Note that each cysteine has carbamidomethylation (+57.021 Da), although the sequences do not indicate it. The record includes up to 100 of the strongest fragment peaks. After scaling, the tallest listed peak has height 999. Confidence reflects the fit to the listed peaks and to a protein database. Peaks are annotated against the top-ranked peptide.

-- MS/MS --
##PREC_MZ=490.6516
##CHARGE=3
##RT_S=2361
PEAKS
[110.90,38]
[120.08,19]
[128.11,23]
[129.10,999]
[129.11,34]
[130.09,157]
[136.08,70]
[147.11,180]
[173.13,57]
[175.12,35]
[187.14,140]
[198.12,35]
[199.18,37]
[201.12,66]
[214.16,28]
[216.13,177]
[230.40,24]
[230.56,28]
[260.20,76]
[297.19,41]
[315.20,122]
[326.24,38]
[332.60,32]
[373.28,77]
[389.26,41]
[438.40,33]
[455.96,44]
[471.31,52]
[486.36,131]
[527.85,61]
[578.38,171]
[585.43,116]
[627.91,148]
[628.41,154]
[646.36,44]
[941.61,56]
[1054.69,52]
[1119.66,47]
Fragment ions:
147.11	y1 +K
260.20	y2 +L
373.28	y3 +L
187.14	y3(2+)
486.36	y4 +I
585.43	y5 +V
941.61	y8 +NNK
471.31	y8(2+)
1054.69	y9 +I
527.85	y9(2+)
578.38	y10(2+) +T
627.91	y11(2+) +V
216.13	b2 +SK
315.20	b3 +V
129.10	y1-18
130.09	y1-17
198.12	b2-18
297.19	b3-18
173.13	VT-28 internal
201.12	VT internal
326.24	VIL internal
628.41	y11(2+)+i
Candidate: SKVTINNKVILLK
Estimated probability: 99%
Mods: none
Formula: C67H124N18O18
Theoretical neutral mass: 1468.9341 Da
Intensity explained: 84%
Source protein: Gem-associated protein 5 (GEMIN5, Q8TEQ6)
Protein positions: 816-828
Species: Homo sapiens
Precursor neutral mass: 1468.933 Da

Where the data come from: This sample is of Homo sapiens origin. Proteolysis was carried out with trypsin. Peptide fragmentation: HCD.